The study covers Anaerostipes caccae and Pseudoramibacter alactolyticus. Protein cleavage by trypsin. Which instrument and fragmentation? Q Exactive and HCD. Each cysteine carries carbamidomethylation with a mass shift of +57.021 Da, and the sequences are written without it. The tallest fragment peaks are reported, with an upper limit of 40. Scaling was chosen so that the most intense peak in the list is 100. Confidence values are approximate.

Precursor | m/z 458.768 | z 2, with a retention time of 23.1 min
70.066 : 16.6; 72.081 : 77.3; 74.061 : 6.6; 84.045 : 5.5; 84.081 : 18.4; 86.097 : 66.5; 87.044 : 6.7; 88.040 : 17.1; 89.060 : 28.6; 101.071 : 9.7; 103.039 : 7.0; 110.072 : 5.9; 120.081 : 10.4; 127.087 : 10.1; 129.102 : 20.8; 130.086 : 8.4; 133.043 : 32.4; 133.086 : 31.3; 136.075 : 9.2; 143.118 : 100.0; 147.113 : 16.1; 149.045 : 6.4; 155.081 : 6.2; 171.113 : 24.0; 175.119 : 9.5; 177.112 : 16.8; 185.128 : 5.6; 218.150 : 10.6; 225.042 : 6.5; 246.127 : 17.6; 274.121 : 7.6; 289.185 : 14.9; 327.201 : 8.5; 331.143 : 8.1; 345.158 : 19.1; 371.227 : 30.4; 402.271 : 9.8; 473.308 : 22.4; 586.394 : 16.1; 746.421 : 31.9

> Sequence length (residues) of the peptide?
Peptide length = 9 residues.

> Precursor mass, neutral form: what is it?
Subtract 1.00728 from the m/z and multiply the result by 2: 915.521 Da.

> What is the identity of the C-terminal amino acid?
Residue: lysine (K).

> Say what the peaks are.
147.113 y1 +K, 218.150 y2 +A, 289.185 y3 +A, 402.271 y4 +L, 473.308 y5 +A, 586.394 y6 +L, 746.421 y7 +C, 171.113 b2 +AV, 331.143 b3 +C, 129.102 y1-H2O, 130.086 y1-NH3, 143.118 a2, 185.128 internal-LA, 246.127 internal-CL-CO, 274.121 internal-CL, 327.201 internal-ALAA, 345.158 internal-CLA, 72.081 immonium V, 84.081 immonium K-NH3, 86.097 immonium L/I, 133.043 immonium C(cam)

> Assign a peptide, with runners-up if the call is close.
AVCLALAAK - 0.99

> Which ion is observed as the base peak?
The peak at m/z 143.118 is assigned to a2, which represents the first 2 residues (AV), charge 1+, minus CO.

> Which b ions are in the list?
b2 and b3.